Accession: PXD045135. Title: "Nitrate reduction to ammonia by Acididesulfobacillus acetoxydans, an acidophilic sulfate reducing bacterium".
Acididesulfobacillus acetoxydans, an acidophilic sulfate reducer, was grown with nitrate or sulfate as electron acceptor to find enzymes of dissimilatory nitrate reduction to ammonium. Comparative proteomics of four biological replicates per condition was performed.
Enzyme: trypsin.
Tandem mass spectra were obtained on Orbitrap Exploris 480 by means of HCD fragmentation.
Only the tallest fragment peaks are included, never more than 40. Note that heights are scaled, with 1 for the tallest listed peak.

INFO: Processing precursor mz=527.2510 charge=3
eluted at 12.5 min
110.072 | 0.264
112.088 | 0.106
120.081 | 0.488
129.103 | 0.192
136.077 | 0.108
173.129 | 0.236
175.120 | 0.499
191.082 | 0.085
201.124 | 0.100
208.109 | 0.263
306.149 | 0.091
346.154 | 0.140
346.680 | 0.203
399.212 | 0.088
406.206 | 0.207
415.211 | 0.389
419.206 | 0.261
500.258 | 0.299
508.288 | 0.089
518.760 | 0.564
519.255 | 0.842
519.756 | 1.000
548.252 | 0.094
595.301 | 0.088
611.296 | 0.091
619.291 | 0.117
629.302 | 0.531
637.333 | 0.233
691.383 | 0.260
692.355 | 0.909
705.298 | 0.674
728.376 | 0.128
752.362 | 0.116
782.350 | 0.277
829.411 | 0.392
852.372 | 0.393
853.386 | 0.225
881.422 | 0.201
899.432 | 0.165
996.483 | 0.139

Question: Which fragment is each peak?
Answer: y1 +R at 175.120, y3 +SH at 399.212, y4 +T at 500.258, y5 +E at 629.302, y6 +V at 728.376, b3 +RFD at 419.206, b6 +NGD at 705.298, b7 +F at 852.372, y5-H2O at 611.296, y5-H2O++ at 306.149, immonium H at 110.072, immonium R-NH3 at 112.088, immonium F at 120.081

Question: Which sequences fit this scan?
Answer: RFDNGDFVETSHR - 99%

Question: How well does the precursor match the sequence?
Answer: Computed m/z 527.2464, giving +8.6 ppm error.

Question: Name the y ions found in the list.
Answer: y1, y3, y4, y5 and y6.

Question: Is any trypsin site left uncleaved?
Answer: The sequence shows 1: after R1.